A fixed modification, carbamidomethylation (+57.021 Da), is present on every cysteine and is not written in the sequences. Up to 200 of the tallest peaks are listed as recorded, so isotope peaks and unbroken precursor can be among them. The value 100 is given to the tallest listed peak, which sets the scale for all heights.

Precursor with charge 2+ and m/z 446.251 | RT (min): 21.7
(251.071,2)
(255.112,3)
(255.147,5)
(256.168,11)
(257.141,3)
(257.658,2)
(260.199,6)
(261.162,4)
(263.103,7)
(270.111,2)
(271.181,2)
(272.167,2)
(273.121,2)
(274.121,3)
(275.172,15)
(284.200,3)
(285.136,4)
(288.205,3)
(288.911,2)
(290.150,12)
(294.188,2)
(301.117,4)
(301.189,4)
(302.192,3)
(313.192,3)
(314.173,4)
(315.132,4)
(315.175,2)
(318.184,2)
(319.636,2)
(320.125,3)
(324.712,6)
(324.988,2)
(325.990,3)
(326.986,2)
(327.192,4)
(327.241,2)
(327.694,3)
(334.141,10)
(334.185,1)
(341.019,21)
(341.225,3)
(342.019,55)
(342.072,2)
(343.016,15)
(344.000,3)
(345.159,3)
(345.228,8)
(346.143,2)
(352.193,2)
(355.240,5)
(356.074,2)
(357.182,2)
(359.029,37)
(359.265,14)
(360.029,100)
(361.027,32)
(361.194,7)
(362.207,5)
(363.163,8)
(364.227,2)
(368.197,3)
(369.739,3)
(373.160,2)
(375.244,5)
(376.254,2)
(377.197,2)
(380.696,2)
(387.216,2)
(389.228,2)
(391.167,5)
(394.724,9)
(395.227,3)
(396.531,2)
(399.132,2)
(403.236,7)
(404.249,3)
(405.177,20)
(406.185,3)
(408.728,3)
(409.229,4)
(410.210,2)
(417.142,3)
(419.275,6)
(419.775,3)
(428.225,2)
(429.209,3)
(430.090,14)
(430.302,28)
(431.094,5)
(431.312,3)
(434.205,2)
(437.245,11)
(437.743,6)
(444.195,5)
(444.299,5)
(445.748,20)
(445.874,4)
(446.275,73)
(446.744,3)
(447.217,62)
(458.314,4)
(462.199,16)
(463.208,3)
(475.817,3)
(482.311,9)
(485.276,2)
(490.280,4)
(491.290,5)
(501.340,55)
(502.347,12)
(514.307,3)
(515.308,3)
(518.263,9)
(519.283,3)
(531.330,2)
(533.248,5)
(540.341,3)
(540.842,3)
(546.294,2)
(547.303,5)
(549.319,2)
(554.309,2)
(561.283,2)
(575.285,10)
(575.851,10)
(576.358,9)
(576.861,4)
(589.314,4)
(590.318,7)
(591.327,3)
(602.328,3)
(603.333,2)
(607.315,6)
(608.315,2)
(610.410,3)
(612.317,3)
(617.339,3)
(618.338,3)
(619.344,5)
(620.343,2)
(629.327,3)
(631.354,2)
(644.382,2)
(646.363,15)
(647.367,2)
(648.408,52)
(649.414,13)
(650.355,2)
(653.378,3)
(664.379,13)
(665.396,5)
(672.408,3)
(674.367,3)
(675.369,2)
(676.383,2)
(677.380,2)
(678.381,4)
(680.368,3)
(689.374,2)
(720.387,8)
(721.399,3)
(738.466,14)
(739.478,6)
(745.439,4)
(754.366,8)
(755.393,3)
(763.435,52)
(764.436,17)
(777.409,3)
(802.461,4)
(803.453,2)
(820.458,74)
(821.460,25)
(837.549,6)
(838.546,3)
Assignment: AGDFAAIVK
Assignment confidence: 99%
Molecular formula: C41H66N10O12; Matched intensity: 31%; Cleavages seen: 6 of 8; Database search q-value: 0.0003; Neutral mass: 890.487 Da
Fragment assignments: int(AAI) at 256.168, int(AIV) at 284.200, int(FAA) at 290.150, int(GDF) at 320.125, y6²⁺ at 324.712, int(DFA) at 334.141, y3 at 359.265, int(FAAI) at 403.236, int(DFAA) at 405.177, y4 at 430.302, a5 at 434.205, precursor-H2O²⁺ at 437.245, precursor-H2O²⁺ isotope at 437.743, b5 at 462.199, y5 at 501.340, y5 isotope at 502.347, y6 at 648.408, y6 isotope at 649.414, y7 at 763.435, y7 isotope at 764.436, y8 at 820.458, y8 isotope at 821.460

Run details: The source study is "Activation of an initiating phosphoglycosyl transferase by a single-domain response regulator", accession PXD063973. The specimen is from Myxococcus xanthus DK 1622. The sample: strain: DK1622 background; material: cells. Proteolysis: trypsin. Data were collected with HCD fragmentation on Orbitrap Exploris 480.